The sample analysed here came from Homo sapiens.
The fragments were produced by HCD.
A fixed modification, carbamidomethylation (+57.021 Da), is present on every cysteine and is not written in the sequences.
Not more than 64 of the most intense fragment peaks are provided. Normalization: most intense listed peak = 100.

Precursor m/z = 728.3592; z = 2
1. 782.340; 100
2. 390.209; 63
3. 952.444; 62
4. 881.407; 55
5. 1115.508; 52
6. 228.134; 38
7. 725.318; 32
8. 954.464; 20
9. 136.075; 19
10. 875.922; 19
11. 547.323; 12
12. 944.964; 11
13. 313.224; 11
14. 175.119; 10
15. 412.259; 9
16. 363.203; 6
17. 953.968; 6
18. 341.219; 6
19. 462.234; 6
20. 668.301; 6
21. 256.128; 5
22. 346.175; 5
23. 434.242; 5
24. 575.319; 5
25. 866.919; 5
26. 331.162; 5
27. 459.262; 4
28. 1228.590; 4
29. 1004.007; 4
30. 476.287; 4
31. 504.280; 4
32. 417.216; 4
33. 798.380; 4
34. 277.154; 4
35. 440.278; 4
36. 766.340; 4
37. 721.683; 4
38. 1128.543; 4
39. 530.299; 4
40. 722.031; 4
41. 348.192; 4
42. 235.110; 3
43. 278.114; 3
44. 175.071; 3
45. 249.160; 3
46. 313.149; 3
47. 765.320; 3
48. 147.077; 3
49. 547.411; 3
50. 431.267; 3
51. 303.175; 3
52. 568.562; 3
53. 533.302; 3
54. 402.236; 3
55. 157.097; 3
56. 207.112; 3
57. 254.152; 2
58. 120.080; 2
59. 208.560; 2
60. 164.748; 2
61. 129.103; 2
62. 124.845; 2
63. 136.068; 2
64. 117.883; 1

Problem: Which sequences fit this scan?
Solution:
* [+42.0106]-GKLYAVGGYDGASR (confidence 90%)

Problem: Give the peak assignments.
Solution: y1 at 175.119; y4 at 390.209; y6 at 668.301; y7 at 725.318; y8 at 782.340; y9 at 881.407; y10 at 952.444; y11 at 1115.508; y12 at 1228.590; b2 at 228.134; b3 at 341.219; b4 at 504.280; b5 at 575.319; y8-NH3 at 765.320; a3 at 313.224; a4 at 476.287; a5 at 547.323; internal-VG-CO at 129.103; internal-VG at 157.097; internal-LY-CO at 249.160; internal-LY at 277.154; internal-GGY at 278.114; internal-LYA at 348.192; imm(Y) at 136.075

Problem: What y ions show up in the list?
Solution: y1, y4, y6, y7, y8, y9, y10, y11 and y12.

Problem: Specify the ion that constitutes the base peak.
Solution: m/z: 782.340 | Ion: y8 | Description: the last 8 residues (GGYDGASR), charge 1+